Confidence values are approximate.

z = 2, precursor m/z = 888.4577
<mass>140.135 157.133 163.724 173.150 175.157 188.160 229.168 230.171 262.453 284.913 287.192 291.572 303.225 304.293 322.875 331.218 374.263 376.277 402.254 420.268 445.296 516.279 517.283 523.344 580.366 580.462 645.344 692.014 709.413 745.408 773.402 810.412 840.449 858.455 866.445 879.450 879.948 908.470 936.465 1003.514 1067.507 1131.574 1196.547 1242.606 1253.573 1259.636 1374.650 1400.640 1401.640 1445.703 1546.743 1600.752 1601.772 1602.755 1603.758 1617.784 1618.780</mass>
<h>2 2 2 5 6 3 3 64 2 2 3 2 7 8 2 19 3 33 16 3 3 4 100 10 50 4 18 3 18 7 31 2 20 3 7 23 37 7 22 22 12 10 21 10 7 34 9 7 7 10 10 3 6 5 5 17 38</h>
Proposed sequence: (tmt)-TADQQYMEGFK(tmt) - confident, 99%
Explained intensity: 80%; Bonds covered: 10 of 10; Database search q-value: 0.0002; From protein: Hsp90 co-chaperone Cdc37 (Cdc37, Q63692); Residues: 244-254
Explained peaks: tag ion at 230.171, a1 at 303.225, b1 at 331.218, a2 at 374.263, y1 at 376.277, b2 at 402.254, b3 at 517.283, y2 at 523.344, y3 at 580.366, b4 at 645.344, y4 at 709.413, a5 at 745.408, b5 at 773.402, y5 at 840.449, precursor-H2O^2 at 879.450, precursor-NH3^2 at 879.948, a6 at 908.470, b6 at 936.465, y6 at 1003.514, b7 at 1067.507, y7 at 1131.574, b8 at 1196.547, y8-NH3 at 1242.606, b9 at 1253.573, y8 at 1259.636, y9 at 1374.650, b10 at 1400.640, b10 isotope at 1401.640, y10 at 1445.703

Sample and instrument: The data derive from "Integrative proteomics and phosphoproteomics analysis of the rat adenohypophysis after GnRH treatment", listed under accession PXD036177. organism=Rattus norvegicus. Recorded for this sample: material: adenohypophysis; multiplexed conditions: negative control and GnRH (gonadorelin) treated. Digestion: trypsin. MS/MS on Q Exactive HF, fragmentation by HCD.